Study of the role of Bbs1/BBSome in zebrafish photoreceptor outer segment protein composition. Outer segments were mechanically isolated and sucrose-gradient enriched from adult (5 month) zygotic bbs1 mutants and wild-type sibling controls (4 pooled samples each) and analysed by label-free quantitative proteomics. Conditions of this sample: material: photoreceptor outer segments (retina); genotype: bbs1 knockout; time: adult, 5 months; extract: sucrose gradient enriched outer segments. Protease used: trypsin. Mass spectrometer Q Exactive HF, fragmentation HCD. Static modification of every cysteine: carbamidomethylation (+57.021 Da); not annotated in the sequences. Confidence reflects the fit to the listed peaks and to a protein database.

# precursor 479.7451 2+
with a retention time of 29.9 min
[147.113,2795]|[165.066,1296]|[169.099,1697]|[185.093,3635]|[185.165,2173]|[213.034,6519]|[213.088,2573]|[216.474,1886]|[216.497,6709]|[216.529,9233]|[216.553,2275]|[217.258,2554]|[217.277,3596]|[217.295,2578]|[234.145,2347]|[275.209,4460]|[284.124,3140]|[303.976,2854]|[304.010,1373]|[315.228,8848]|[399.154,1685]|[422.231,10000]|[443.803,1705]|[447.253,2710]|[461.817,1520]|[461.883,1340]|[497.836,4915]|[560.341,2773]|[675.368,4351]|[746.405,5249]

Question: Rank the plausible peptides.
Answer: DPADLGDKK
How sure: secure, 99%

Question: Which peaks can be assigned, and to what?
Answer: {"y1": 147.113, "a2": 185.093, "b2": 213.088, "y2": 275.209, "b3": 284.124, "b4": 399.154, "y8 2+": 422.231, "y4": 447.253, "y5": 560.341, "y6": 675.368, "y7": 746.405}

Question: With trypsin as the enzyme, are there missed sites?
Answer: 1, C-terminal to K8.